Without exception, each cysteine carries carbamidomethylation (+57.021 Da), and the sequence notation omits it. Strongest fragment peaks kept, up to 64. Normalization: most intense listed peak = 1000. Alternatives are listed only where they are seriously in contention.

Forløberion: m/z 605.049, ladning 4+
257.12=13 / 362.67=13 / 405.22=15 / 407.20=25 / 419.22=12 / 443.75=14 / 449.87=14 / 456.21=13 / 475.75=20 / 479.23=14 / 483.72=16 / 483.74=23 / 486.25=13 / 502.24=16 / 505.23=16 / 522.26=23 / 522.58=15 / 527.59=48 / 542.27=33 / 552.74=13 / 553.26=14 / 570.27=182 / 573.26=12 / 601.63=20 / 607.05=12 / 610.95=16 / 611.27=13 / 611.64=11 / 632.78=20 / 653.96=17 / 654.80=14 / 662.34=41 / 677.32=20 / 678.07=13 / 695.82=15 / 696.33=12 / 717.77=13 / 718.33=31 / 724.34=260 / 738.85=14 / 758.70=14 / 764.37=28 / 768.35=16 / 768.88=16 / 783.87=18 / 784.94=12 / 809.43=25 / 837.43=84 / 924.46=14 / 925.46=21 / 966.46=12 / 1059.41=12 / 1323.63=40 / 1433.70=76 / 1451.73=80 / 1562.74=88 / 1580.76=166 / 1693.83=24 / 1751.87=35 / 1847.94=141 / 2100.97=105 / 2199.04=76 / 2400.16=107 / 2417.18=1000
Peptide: RYSYPGIEQTLNAANLEAAVAK + a calcium ion in place of two protons (+37.947 Da) (site open)
How sure: uncertain, 40%
Neutral mass: 2416.167 Da
Labelled peaks:
  362.67 b6 2+
  407.20 b3
  419.22 b7 2+
  483.74 b8 2+
  542.27 a4
  570.27 b4
  662.34 y13 2+
  724.34 b6
  738.85 b13-NH3 2+
  809.43 a7
  837.43 b7
  924.46 y9
  966.46 b8
  1433.70 y14-H2O
  1451.73 y14
  1562.74 y15-H2O
  1580.76 y15
  1693.83 y16
  1847.94 y18
  2100.97 b19
  2417.18 precursor

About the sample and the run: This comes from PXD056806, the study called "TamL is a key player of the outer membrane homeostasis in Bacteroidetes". The sample is from Flavobacterium johnsoniae. Recorded for this sample: medium: CYE medium. Proteolytic enzyme: trypsin. For these measurements the instrument was timsTOF Pro.